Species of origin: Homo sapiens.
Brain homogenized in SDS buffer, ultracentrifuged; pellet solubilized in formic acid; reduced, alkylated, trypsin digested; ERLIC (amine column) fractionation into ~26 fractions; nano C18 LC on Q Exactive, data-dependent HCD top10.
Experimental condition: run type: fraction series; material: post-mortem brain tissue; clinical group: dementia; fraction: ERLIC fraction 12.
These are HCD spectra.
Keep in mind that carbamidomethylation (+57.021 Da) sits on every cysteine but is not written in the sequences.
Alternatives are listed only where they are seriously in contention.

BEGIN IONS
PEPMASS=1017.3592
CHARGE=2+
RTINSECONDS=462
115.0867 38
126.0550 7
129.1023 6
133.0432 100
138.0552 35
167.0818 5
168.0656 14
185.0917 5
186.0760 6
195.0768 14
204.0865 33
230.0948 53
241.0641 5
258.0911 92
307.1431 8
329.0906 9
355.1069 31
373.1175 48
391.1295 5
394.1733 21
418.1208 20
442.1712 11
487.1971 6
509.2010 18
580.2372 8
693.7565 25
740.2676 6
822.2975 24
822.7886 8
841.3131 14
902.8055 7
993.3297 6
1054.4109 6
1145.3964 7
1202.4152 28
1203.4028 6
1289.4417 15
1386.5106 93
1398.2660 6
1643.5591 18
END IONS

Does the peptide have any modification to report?
No, there is none to report.

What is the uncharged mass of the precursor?
2032.704 Da, found by subtracting 1.00728 from the m/z and multiplying the difference by 2.

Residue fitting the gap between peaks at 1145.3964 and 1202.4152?
The step is 57.0188; glycine (G) has residue mass 57.0215 and matches it.

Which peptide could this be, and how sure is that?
{"ETCPCPSGGSCTCADSCK": "99%"}

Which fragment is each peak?
y1-H2O = 129.1023; C(cam) immonium = 133.0432; y2 = 307.1431; b3-H2O = 373.1175; b3 = 391.1295; y3 = 394.1733; internal-CPC = 418.1208; internal-PCPS = 442.1712; y4 = 509.2010; y5 = 580.2372; y13++ = 693.7565; y6 = 740.2676; y15++ = 822.2975; y7 = 841.3131; y10 = 1145.3964; y11 = 1202.4152; y12 = 1289.4417; y13 = 1386.5106

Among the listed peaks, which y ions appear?
y2, y3, y4, y5, y6, y7, y10, y11, y12, y13 and y15.